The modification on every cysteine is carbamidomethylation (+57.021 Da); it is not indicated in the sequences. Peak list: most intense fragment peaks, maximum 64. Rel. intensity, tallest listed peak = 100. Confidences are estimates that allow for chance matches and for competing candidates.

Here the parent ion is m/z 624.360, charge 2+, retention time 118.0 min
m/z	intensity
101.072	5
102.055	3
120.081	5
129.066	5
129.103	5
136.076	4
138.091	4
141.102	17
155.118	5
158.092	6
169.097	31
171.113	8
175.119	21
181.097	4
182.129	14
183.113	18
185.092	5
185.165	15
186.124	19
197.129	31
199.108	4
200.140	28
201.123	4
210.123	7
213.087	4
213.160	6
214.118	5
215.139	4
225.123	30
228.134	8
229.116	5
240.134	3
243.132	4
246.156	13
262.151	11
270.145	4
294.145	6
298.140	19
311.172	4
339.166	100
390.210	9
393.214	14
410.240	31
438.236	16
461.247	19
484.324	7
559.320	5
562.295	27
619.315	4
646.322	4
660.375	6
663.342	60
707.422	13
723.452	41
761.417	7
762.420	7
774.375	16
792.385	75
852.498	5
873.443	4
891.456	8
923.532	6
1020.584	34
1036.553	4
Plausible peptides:
  QVPAEPAAPVLR (confidence 99%)
Modified residues: none
Formula: C56H94N16O16
Monoisotopic mass: 1246.7034 Da
Bonds covered: 6 of 11
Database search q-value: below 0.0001
From protein: 3-hydroxyacyl-CoA dehydrogenase, NAD binding domain protein (L490_4408, A0ABR4RMZ7)
Species: Bordetella bronchiseptica
Stretches of unproven order: Q1-V2, P6-A8, P9-L11
Explained peaks: 175.119 = y1, 484.324 = y4, 723.452 = y7, 852.498 = y8, 923.532 = y9, 1020.584 = y10, 228.134 = b2, 158.092 = y1-NH3, 210.123 = b2-H2O, 101.072 = a1, 200.140 = a2, 102.055 = imm(E)
Probable second peptide in the scan: QLNVETTAQSR, 2+, precursor 623.82. Ions: 262.151 = y2, 390.210 = y3, 461.247 = y4, 562.295 = y5, 663.342 = y6, 792.385 = y7, 891.456 = y8

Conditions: Biological source: Bordetella bronchiseptica. The sample: material: cells; medium: Stainer-Scholte medium. The digestion used trypsin. The peptides were measured on Q Exactive.